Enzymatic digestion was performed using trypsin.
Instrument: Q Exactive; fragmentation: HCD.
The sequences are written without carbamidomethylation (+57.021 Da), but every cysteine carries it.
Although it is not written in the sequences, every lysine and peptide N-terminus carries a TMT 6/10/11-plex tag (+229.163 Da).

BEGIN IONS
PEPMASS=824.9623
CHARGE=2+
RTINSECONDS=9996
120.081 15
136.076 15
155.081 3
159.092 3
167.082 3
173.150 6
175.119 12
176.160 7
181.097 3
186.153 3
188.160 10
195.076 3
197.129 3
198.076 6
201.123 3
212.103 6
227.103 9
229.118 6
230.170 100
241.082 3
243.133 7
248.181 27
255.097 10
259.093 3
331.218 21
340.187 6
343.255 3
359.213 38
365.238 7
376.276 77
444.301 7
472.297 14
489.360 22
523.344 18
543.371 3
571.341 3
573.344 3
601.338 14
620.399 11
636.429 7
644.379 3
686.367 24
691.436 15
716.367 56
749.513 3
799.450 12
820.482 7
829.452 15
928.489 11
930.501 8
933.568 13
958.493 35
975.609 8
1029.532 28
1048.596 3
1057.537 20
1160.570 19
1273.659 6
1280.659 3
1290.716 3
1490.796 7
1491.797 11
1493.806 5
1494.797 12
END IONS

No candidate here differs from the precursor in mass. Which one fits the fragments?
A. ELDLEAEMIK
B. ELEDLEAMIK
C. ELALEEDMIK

Choice B (ELEDLEAMIK). The b and y ions that match come to 11 for A, 17 for B and 9 for C.

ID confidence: 99%
Assigned peaks:
201.123	int(DL-CO)
229.118	int(DL)
230.170	whole tag
243.133	int(LE)
331.218	a1
359.213	b1
376.276	y1
444.301	a2
472.297	b2
489.360	y2
573.344	a3
601.338	b3
620.399	y3
691.436	y4
716.367	b4
820.482	y5
829.452	b5
930.501	a6
933.568	y6
958.493	b6
1029.532	b7
1048.596	y7
1160.570	b8
1273.659	b9
1290.716	y9